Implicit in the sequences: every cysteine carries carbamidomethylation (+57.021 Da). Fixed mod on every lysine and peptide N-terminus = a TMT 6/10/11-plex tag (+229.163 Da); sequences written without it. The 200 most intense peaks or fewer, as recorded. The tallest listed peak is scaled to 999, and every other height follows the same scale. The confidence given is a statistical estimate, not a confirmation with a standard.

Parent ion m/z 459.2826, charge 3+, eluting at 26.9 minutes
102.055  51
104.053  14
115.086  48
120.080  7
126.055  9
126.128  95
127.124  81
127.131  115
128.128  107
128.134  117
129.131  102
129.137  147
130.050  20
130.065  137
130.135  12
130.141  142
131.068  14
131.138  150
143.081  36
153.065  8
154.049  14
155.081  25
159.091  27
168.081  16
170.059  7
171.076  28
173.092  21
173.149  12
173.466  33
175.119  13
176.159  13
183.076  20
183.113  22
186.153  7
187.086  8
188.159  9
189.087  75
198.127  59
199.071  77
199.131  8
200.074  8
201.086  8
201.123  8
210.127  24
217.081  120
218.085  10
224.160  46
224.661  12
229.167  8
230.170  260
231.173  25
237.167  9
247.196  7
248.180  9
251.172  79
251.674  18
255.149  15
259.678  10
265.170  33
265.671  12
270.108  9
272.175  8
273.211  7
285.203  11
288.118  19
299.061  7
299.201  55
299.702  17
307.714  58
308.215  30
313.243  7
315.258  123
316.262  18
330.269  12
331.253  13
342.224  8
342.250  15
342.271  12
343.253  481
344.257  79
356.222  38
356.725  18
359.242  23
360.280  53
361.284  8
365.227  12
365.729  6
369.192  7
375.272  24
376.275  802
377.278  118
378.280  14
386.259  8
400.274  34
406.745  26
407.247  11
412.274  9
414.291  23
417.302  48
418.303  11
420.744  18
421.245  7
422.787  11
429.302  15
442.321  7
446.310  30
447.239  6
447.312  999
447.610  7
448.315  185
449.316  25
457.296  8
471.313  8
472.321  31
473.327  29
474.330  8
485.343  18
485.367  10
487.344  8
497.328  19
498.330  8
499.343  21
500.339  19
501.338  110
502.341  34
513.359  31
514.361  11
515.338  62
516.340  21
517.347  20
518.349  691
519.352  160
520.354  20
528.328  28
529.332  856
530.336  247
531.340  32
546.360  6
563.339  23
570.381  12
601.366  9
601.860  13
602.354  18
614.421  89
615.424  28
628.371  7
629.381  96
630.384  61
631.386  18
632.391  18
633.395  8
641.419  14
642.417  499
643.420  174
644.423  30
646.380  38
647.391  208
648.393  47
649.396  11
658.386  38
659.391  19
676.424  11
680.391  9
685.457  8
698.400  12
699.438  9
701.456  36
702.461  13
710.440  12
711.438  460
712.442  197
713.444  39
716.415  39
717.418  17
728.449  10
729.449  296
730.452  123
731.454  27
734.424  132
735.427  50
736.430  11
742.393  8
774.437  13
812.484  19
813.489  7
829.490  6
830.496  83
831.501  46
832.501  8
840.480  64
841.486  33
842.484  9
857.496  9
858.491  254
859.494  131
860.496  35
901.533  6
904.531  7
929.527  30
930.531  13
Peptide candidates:
- LWLSEAAK (99%)
Mods: only the fixed ones | Elemental formula: C59[13C]8H108N12[15N]2O16 | Monoisotopic mass: 1374.8277 Da | Explained intensity: 83% | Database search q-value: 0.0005 | Organism: Chaetomium thermophilum | Neutral mass: 1374.826 Da
Peaks accounted for: 102.06 imm. E, 115.09 AA-CO internal, 126.13 tag reporter, 127.12 tag reporter, 127.13 tag reporter, 128.13 tag reporter, 128.13 tag reporter, 129.13 tag reporter, 129.14 tag reporter, 130.14 tag reporter, 130.14 tag reporter, 131.14 tag reporter, 143.08 AA internal, 159.09 imm. W, 173.09 EA-CO internal, 183.08 EA-H2O internal, 183.11 LS-H2O internal, 189.09 SE-CO internal, 199.07 SE-H2O internal, 200.07 SE-H2O internal isotope, 201.09 EA internal, 201.12 LS internal, 217.08 SE internal, 218.09 SE internal isotope, 224.16 y2 2+, 224.66 y2 2+ isotope, 230.17 tag ion, 231.17 tag ion isotope, 259.68 y3 2+, 270.11 SEA-H2O internal, 288.12 SEA internal, 315.26 a1, 316.26 a1 isotope, 343.25 b1, 344.26 b1 isotope, 376.28 y1, 377.28 y1 isotope, 378.28 y1 2nd isotope, 429.30 y2-H2O, 447.31 y2, 448.32 y2 isotope, 449.32 y2 2nd isotope, 500.34 y3-H2O, 501.34 a2, 502.34 a2 isotope, 518.35 y3, 519.35 y3 isotope, 520.35 y3 2nd isotope, 529.33 b2, 530.34 b2 isotope, 531.34 b2 2nd isotope, 614.42 a3, 615.42 a3 isotope, 629.38 y4-H2O, 630.38 y4-H2O isotope, 631.39 y4-H2O 2nd isotope, 642.42 b3, 643.42 b3 isotope, 644.42 b3 2nd isotope, 647.39 y4, 648.39 y4 isotope, 649.40 y4 2nd isotope, 701.46 a4, 702.46 a4 isotope, 711.44 b4-H2O, 712.44 b4-H2O isotope, 713.44 b4-H2O 2nd isotope, 716.42 y5-H2O, 717.42 y5-H2O isotope, 729.45 b4, 730.45 b4 isotope, 731.45 b4 2nd isotope, 734.42 y5, 735.43 y5 isotope, 736.43 y5 2nd isotope, 829.49 y6-H2O, 830.50 a5, 831.50 a5 isotope, 832.50 a5 2nd isotope, 840.48 b5-H2O, 841.49 b5-H2O isotope, 842.48 b5-H2O 2nd isotope, 858.49 b5, 859.49 b5 isotope, 860.50 b5 2nd isotope, 901.53 a6, 929.53 b6, 930.53 b6 isotope

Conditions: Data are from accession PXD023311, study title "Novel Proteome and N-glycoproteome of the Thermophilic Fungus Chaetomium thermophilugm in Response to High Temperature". The sample derives from Thermochaetoides thermophila. Sample details: strain: CGMCC 3.17990; material: mycelium; medium: CCM medium; time: 3 days growth; temperature: 30, 50 and 55 °C mixed in one TMT set; fraction: 16. Enzyme: trypsin. The instrument in this experiment was Q Exactive Plus; ions were fragmented by HCD.